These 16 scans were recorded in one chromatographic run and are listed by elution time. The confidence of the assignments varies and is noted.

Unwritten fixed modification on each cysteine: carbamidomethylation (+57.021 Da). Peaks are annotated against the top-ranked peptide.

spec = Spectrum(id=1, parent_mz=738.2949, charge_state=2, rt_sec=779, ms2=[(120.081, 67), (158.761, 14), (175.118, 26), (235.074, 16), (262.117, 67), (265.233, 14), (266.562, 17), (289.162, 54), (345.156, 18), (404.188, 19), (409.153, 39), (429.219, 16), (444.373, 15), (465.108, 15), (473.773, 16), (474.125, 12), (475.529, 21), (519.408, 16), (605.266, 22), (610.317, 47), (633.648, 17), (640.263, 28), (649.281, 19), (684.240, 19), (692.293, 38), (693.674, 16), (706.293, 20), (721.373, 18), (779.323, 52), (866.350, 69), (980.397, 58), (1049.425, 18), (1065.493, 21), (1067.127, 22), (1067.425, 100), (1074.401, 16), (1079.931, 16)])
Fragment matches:
175.12  y1
289.16  y3
404.19  y4
605.27  y6
692.29  y7
779.32  y8
866.35  y9
980.40  y10
1067.43  y11
262.12  b3
409.15  b4
1049.43  y11-H2O
345.16  b4-CH4SO
706.29  p-CH4SO^2
235.07  internal M[+15.9949]S
120.08  imm(F)
Leading candidate: GGFM[+15.9949]SNSSSSNN[+0.9840]GGR
Probability correct: 98%
Chemical formula: C55H86N20O26S
Order not fixed by the main ion series: G1-F3, S10-N11

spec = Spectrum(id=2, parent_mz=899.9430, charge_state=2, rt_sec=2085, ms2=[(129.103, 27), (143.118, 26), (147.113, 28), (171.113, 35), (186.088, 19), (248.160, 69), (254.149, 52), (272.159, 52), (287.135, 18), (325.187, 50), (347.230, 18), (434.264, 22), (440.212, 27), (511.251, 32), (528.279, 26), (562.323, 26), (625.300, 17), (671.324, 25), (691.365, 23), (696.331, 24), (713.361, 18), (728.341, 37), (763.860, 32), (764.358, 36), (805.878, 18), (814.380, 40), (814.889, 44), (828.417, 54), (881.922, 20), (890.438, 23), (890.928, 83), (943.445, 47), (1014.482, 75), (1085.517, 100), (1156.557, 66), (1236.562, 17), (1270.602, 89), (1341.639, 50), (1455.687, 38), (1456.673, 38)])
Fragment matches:
147.11  y1
248.16  y2
347.23  y3
434.26  y4
562.32  y5
691.37  y6
828.42  y7
943.45  y8
1014.48  y9
1085.52  y10
1156.56  y11
1270.60  y12
1341.64  y13
671.32  y13^2
1455.69  y14
728.34  y14^2
763.86  y15^2
814.38  y16^2
171.11  b2
272.16  b3
528.28  b6
713.36  b8
1236.56  b13
129.10  y1-H2O
805.88  y16-NH3^2
254.15  b3-H2O
325.19  b4-H2O
440.21  b5-NH3
511.25  b6-NH3
625.30  b7-NH3
696.33  b8-NH3
143.12  a2
890.44  p-H2O^2
890.93  p-NH3^2
186.09  internal AN
287.14  internal TAN
764.36  y15^2 13C
814.89  y16^2 13C
Leading candidate: GLTANANAAADHEQSVTK at M+1
Probability correct: 99%
Chemical formula: C73H120N24O29
Species: Marchantia polymorpha
Order not fixed by the main ion series: G1-L2

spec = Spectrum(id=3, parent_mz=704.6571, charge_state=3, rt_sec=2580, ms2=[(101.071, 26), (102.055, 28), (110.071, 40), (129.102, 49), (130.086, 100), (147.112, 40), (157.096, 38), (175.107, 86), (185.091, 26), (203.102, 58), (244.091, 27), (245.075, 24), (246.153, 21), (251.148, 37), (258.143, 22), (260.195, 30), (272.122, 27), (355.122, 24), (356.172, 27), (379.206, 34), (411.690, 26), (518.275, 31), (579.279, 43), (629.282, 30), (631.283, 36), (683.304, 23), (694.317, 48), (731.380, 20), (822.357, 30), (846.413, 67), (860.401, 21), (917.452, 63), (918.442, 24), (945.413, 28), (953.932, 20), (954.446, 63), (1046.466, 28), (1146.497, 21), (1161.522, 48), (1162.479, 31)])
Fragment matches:
147.11  y1
260.20  y2
518.28  y4
731.38  y6
846.41  y7
917.45  y8
1161.52  y10
251.15  b2
379.21  b3
579.28  b5
694.32  b6
411.69  b7^2
129.10  y1-H2O
130.09  y1-NH3
822.36  y14-H2O^2
244.09  internal DQ
245.08  internal ED
101.07  imm(Q)
102.06  imm(E)
110.07  imm(H)
Leading candidate: IHQAEDQQDEADNVEELK at M+1
Probability correct: 99%
Chemical formula: C86H135N25O37
Species: Marchantia polymorpha
Order not fixed by the main ion series: I1-H2, A4-E5, D9-E10, N13-V14

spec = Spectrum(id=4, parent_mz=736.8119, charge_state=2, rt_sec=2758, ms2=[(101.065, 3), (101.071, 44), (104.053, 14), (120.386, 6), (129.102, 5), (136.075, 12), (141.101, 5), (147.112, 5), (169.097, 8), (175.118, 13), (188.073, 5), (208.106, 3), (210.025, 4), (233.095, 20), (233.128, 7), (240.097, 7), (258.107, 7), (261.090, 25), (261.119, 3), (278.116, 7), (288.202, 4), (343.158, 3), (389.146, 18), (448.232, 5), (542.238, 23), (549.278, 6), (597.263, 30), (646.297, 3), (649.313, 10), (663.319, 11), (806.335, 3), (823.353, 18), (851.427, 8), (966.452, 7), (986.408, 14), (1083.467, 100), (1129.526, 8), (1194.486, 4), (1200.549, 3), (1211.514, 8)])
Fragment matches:
175.12  y1
288.20  y2
448.23  y3
549.28  y4
663.32  y5
823.35  y6
986.41  y7
1083.47  y8
542.24  y8^2
1211.51  y9
261.09  b2
389.15  b3
646.30  y5-NH3
806.34  y6-NH3
1194.49  y9-NH3
597.26  y9-H2O^2
233.10  a2
240.10  internal EQ-H2O
258.11  internal EQ
101.07  imm(Q)
104.05  imm(M)
136.08  imm(Y)
Leading candidate: MEQPYCNTCLR at M+1
Probability correct: 99%
Chemical formula: C59H94N18O20S3
Order not fixed by the main ion series: M1-E2

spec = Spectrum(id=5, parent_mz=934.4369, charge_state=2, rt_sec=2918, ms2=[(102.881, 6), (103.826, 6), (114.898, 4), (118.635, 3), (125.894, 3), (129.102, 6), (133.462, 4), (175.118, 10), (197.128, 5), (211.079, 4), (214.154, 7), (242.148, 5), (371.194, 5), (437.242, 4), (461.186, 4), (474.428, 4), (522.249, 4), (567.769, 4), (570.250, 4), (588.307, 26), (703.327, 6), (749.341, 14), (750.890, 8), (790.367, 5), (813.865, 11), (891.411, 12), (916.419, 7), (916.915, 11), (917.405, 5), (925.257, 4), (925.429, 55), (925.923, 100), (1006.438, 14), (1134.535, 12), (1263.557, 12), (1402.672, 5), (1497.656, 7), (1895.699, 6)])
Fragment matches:
175.12  y1
588.31  y5
703.33  y6
790.37  y7
891.41  y8
1006.44  y9
1134.54  y10
567.77  y10^2
1263.56  y11
1497.66  y13
749.34  y13^2
813.87  y14^2
242.15  b2
371.19  b3
214.15  a2
925.43  p-H2O^2
925.92  p-NH3^2
Leading candidate: QLESFEKDTSN[+0.9840]GENIR
Probability correct: 99%
Chemical formula: C77H122N22O32
Order not fixed by the main ion series: Q1-L2, S4-F5, G12-I15

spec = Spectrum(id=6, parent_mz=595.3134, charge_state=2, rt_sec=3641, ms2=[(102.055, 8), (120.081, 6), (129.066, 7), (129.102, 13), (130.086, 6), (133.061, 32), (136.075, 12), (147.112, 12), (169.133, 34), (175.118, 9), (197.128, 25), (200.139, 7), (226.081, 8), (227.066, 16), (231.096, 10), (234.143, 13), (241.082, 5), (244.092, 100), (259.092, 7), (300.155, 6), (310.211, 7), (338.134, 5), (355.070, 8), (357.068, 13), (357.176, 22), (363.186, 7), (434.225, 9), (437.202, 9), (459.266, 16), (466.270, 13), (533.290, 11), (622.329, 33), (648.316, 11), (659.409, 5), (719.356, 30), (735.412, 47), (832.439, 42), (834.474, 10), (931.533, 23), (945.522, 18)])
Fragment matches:
147.11  y1
234.14  y2
363.19  y3
434.23  y4
533.29  y5
648.32  y6
719.36  y7
832.44  y8
945.52  y9
244.09  b2
357.18  b3
129.10  y1-H2O
130.09  y1-NH3
226.08  b2-H2O
227.07  b2-NH3
300.16  internal LAD
102.06  imm(E)
Leading candidate: DQILADVAESK at M+1
Probability correct: 99%
Chemical formula: C50H85N13O20
Order not fixed by the main ion series: D1-Q2

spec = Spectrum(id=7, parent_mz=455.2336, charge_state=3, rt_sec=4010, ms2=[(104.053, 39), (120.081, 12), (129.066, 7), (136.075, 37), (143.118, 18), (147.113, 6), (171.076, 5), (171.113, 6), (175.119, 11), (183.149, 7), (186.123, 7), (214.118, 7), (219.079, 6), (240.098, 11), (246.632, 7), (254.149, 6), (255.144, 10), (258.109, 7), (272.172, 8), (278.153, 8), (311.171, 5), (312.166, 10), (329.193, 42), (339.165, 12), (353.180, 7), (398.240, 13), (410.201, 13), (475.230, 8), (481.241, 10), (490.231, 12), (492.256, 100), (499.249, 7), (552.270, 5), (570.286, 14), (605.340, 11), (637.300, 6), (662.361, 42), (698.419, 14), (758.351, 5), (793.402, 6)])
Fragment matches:
175.12  y1
272.17  y2
329.19  y3
492.26  y4
246.63  y4^2
605.34  y5
662.36  y6
793.40  y7
258.11  b2
499.25  b5
570.29  b6
758.35  b8
255.14  y2-NH3
312.17  y3-NH3
475.23  y4-NH3
240.10  b2-H2O
339.17  b3-H2O
410.20  b4-H2O
481.24  b5-H2O
143.12  internal VA-CO
171.11  internal VA
214.12  internal AAA
104.05  imm(M)
136.08  imm(Y)
Leading candidate: EQVAAAMGIYGPR at M+1
Probability correct: 99%
Chemical formula: C59H95N17O18S
Species: Marchantia polymorpha
Order not fixed by the main ion series: E1-Q2, V3-A5

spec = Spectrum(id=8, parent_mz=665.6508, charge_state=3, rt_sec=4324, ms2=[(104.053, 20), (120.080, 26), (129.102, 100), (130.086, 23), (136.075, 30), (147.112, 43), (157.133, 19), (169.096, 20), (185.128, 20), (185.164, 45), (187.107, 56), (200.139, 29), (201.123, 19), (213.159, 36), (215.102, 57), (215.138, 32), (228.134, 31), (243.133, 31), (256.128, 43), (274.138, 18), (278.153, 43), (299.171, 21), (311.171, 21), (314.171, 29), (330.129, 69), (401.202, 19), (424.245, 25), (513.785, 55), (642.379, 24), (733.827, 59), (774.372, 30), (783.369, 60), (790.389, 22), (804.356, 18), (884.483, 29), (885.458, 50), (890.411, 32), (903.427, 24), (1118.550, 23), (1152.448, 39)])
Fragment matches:
147.11  y1
278.15  y2
783.37  y14^2
890.41  y16^2
215.10  b2
330.13  b3
129.10  y1-H2O
130.09  y1-NH3
187.11  a2
314.17  internal DVV
104.05  imm(M)
Leading candidate: VDDVVTDDAASKELEEMK at M+1
Probability correct: 90%
Chemical formula: C82H136N20O35S
Species: Marchantia polymorpha
Order not fixed by the main ion series: V1-D2, V5-E16

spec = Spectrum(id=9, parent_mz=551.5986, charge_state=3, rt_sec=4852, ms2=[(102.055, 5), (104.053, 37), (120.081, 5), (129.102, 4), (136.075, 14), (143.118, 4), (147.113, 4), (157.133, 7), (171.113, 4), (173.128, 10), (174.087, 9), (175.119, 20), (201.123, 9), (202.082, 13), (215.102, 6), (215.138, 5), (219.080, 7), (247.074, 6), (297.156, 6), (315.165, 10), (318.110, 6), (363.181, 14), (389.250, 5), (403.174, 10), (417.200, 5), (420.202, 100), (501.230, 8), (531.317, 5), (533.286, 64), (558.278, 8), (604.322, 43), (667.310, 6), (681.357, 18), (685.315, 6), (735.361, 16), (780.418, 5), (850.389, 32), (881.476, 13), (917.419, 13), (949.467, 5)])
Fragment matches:
175.12  y1
363.18  y3
420.20  y4
533.29  y5
604.32  y6
735.36  y7
850.39  y8
202.08  b2
315.17  b3
501.23  b5
917.42  b9
403.17  y4-NH3
297.16  b3-H2O
685.32  b7-H2O
174.09  a2
143.12  internal LG-CO
171.11  internal LG
173.13  internal SL-CO
201.12  internal SL
215.10  internal VD
219.08  internal DM-CO
247.07  internal DM
318.11  internal DMA
417.20  internal TTVD
102.06  imm(E)
104.05  imm(M)
Leading candidate: NSLGETTVDMAIGGMR at M+1
Probability correct: 99%
Chemical formula: C66H114N20O25S2
Species: Marchantia polymorpha
Order not fixed by the main ion series: N1-S2, G4-E5, T6-V8, G14-M15

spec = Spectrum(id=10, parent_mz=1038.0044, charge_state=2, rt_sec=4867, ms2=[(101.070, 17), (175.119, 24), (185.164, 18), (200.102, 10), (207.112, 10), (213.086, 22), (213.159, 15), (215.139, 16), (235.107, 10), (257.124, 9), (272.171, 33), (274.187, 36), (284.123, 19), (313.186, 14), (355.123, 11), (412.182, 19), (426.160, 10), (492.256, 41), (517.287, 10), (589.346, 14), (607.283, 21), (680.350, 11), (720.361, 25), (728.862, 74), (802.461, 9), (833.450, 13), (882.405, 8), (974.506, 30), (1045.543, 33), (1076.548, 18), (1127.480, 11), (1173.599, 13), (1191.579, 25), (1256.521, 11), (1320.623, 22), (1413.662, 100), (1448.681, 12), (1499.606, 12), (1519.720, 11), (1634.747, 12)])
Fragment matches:
175.12  y1
272.17  y2
492.26  y4
607.28  y5
720.36  y6
833.45  y7
1076.55  y9
1191.58  y10
1320.62  y11
1448.68  y12
1519.72  y13
1634.75  y14
313.19  b3
101.07  imm(Q)
Leading candidate: LAQQDAQEN[+0.9840]GWLLDGYPR
Probability correct: 90%
Chemical formula: C91H135N25O31
Order not fixed by the main ion series: L1-Q3, G10-W11, G15-Y16

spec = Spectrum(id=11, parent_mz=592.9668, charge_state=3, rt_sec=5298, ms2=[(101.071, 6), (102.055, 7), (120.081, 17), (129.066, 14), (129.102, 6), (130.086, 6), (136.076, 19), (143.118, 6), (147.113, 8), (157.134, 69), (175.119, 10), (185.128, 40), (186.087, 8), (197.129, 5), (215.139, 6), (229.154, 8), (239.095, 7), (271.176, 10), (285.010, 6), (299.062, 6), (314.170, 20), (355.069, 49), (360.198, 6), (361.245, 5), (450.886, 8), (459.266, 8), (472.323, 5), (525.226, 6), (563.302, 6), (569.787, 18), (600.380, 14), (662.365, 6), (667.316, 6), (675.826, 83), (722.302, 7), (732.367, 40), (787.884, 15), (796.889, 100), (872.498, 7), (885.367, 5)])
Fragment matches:
175.12  y1
472.32  y4
600.38  y6
569.79  y11^2
675.83  y13^2
732.37  y14^2
796.89  y15^2
185.13  b2
314.17  b3
271.18  y2-NH3
667.32  y13-NH3^2
787.88  y15-H2O^2
157.13  a2
101.07  internal AG-CO
129.07  internal AG
186.09  internal NA
102.06  imm(E)
Leading candidate: AIELPDAMENAGAALIR, carrying a sodium ion in place of a proton (+21.982 Da) at an undetermined site
Probability correct: 40%

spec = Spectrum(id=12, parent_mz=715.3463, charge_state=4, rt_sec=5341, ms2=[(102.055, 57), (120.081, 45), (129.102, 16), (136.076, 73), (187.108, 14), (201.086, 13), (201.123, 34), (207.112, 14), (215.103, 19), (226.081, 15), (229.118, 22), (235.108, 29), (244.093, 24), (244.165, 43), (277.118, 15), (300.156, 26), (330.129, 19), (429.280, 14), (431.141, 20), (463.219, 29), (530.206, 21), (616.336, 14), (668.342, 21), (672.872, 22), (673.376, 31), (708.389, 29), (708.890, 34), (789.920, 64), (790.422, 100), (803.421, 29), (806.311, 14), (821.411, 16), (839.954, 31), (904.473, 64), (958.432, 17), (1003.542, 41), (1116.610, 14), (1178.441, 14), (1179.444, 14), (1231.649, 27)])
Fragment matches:
244.17  y2
429.28  y4
803.42  y8
904.47  y9
1003.54  y10
1116.61  y11
1231.65  y12
616.34  y12^2
672.87  y13^2
708.39  y14^2
789.92  y15^2
215.10  b2
330.13  b3
530.21  b5
806.31  b7
1178.44  b10
129.10  y1-H2O
187.11  a2
201.09  internal AE
201.12  internal VT
207.11  internal YA-CO
226.08  internal EN-H2O
229.12  internal EV
235.11  internal YA
244.09  internal EN
277.12  internal EF
300.16  internal AID
431.14  internal DDAE
463.22  internal EVYA
102.06  imm(E)
120.08  imm(F)
136.08  imm(Y)
673.38  y13^2 13C
708.89  y14^2 13C
790.42  y15^2 13C
1179.44  b10 13C
Leading candidate: VDDAEFEENEVYAIDIVTSTGEGKPK at M+3
Probability correct: 98%
Chemical formula: C124H191N29O48
Species: Marchantia polymorpha
Order not fixed by the main ion series: V1-D2, A4-E5, F6-E7, E8-E10, S19-E22, G23-K24, P25-K26

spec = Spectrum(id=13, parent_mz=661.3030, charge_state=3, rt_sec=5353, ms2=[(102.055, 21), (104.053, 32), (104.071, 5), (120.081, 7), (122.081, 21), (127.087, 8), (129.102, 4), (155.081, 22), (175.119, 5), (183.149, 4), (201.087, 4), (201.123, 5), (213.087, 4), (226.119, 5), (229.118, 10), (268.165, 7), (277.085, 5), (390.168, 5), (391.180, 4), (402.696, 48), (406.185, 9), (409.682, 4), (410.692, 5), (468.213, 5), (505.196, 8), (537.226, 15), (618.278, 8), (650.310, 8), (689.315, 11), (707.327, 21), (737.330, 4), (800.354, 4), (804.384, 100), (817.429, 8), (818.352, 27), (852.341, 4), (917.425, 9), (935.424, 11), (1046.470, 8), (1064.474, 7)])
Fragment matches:
175.12  y1
406.19  y3
537.23  y4
650.31  y5
707.33  y6
804.38  y7
402.70  y7^2
935.42  y8
468.21  y8^2
1064.47  y9
277.09  b2
390.17  b3
505.20  b4
618.28  b5
689.32  b6
818.35  b7
917.43  b8
1046.47  b9
213.09  b2-CH4SO
800.35  b7-H2O
127.09  internal PG-CO
155.08  internal PG
201.09  internal AE
201.12  internal LD-CO
229.12  internal LD
268.17  internal PGL
102.06  imm(E)
104.05  imm(M)
Leading candidate: M[+15.9949]ELDLAEVEMPGLMACR at M+1
Probability correct: 99%
Chemical formula: C81H137N21O28S4
Species: Marchantia polymorpha
Order not fixed by the main ion series: M1-E2, A15-C16

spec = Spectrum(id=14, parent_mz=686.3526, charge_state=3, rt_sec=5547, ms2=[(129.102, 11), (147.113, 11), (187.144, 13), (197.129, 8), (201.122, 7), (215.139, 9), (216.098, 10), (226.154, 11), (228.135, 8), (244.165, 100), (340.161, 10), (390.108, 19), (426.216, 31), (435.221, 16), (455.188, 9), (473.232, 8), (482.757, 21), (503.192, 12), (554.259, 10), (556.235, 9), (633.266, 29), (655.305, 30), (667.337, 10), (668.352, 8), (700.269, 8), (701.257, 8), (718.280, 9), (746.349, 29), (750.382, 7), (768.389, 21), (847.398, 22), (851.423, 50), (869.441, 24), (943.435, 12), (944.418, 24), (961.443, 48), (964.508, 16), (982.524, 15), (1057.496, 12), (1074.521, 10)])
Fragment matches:
147.11  y1
244.17  y2
473.23  y4
633.27  y5
746.35  y6
847.40  y7
961.44  y8
1074.52  y9
556.24  b5
655.31  b6
768.39  b7
869.44  b8
982.52  b9
129.10  y1-H2O
226.15  y2-H2O
943.44  y8-H2O
944.42  y8-NH3
1057.50  y9-NH3
750.38  b7-H2O
851.42  b8-H2O
964.51  b9-H2O
187.14  internal IT-CO
197.13  internal IT-H2O
215.14  internal IT
216.10  internal NT
228.14  internal LN
340.16  internal PNQ
390.11  internal CND
455.19  internal PNQD
503.19  internal LCND
554.26  internal PNQDV
667.34  internal PNQDVI
Leading candidate: TPNQDVITLLNTLCNDPK at M+1
Probability correct: 98%
Chemical formula: C87H146N24O31S
Species: Marchantia polymorpha
Order not fixed by the main ion series: T1-D5, N15-D16

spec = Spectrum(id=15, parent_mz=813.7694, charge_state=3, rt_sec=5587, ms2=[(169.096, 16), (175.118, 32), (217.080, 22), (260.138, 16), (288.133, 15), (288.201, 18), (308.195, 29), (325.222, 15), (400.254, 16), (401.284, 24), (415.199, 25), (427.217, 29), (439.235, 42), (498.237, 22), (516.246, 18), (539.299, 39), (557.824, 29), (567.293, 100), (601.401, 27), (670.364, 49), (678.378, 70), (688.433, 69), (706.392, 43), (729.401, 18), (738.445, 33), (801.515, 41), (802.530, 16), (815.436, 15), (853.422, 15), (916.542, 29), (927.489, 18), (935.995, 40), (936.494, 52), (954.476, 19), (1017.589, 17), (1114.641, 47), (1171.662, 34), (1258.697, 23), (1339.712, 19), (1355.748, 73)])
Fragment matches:
175.12  y1
288.20  y2
401.28  y3
601.40  y5
688.43  y6
801.52  y7
916.54  y8
1017.59  y9
1114.64  y10
557.82  y10^2
1171.66  y11
1258.70  y12
1355.75  y13
678.38  y13^2
936.00  y18^2
567.29  b6
927.49  y18-NH3^2
539.30  a6
169.10  internal AP
217.08  internal TD
308.20  internal PPL
415.20  internal PAVM[+15.9949]
427.22  internal PTDL
439.24  internal PPLM
516.25  internal PAVM[+15.9949]T
936.49  y18^2 13C
Leading candidate: GAPPLMPAVM[+15.9949]TPSGPTDLSTVLLR at M+2
Probability correct: 95%
Chemical formula: C107H181N27O33S2
Order not fixed by the main ion series: G1-M6, P7-T11, T20-V21

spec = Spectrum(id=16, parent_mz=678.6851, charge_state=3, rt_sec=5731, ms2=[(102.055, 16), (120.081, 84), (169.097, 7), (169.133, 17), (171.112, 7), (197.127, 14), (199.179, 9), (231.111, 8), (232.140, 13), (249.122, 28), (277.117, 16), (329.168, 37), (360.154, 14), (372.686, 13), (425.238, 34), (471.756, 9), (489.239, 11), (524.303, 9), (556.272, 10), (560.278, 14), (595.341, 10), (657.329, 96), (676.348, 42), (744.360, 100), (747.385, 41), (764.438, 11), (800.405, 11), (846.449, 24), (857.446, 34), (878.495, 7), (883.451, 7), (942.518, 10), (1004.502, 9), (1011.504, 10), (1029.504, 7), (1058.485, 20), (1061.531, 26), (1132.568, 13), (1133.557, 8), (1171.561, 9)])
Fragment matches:
232.14  y2
489.24  y4
560.28  y5
657.33  y6
329.17  y6^2
744.36  y7
372.69  y7^2
857.45  y8
1004.50  y9
1061.53  y10
1132.57  y11
277.12  b2
360.15  b3-H2O
556.27  b5-H2O
883.45  b8-H2O
1011.50  b10-H2O
102.06  a1
249.12  a2
169.10  internal PA
169.13  internal PV-CO
171.11  internal VA
197.13  internal PV
425.24  internal PVID
524.30  internal PVIDV
595.34  internal PVIDVA
120.08  imm(F)
Leading candidate: EFTPVIDVAGFLSPAQEGR at M+1
Probability correct: 99%
Chemical formula: C92H141N23O29
Species: Marchantia polymorpha
Order not fixed by the main ion series: E1-F2, T3-V8, Q16-E17, G18-R19

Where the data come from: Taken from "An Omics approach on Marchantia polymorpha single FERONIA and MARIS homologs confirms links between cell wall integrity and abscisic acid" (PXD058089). The sample under study is from Marchantia polymorpha. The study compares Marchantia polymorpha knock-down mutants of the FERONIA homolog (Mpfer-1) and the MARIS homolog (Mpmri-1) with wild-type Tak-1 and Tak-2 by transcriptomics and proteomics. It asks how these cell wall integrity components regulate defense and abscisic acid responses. Conditions of this sample: run type: fraction series; material: thallus with rhizoids; pooled conditions: Tak-1, Tak-2, Mpfer-1, Mpmri-1; extract: strong cation exchange fractionation; fraction: SCX fraction 5. The protein sample was treated with trypsin for digestion. MS2 spectra: HCD, acquired on Q Exactive Plus.